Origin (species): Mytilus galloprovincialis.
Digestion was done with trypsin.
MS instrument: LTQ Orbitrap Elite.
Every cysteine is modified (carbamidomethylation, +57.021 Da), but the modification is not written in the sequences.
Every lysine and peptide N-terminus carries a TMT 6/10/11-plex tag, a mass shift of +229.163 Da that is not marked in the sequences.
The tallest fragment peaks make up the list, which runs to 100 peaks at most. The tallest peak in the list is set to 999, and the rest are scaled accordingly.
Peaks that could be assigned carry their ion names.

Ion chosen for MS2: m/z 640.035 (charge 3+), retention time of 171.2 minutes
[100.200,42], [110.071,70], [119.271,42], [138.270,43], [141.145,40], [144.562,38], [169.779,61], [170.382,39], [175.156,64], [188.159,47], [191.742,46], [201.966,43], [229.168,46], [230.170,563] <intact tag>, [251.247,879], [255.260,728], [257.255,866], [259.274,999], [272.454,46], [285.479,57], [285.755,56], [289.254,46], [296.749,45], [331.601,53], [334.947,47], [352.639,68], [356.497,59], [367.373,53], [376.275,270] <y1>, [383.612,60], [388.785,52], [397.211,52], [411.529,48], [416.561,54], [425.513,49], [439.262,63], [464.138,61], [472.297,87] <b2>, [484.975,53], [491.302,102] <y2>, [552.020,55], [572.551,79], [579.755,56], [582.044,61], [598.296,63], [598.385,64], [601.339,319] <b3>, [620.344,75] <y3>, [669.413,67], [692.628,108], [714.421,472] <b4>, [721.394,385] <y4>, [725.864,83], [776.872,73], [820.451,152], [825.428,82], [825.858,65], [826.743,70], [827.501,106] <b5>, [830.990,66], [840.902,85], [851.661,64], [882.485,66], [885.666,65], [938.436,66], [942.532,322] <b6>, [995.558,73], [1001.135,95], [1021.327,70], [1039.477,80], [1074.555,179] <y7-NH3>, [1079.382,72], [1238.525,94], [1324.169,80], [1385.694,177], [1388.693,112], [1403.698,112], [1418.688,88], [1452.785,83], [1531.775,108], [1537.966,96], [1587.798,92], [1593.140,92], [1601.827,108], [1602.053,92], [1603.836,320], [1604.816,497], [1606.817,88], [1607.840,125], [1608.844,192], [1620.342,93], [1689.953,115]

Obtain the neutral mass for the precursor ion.
M = (m/z − 1.00728) × 3 = 1917.083 Da.

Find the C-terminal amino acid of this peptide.
The residue is lysine (K).

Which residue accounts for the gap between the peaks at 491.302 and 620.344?
With a residue mass of 129.043, glutamate (E) matches the gap of 129.042.

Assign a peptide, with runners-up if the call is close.
LEELLDRVTEDK
Conf.: high
Lower-ranked matches: none found

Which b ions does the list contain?
b2, b3, b4, b5 and b6.

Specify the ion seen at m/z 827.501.
The peak at m/z 827.501 is the ion b5, which here means the first 5 residues (LEELL), charge 1+.

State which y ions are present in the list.
y1, y2, y3 and y4.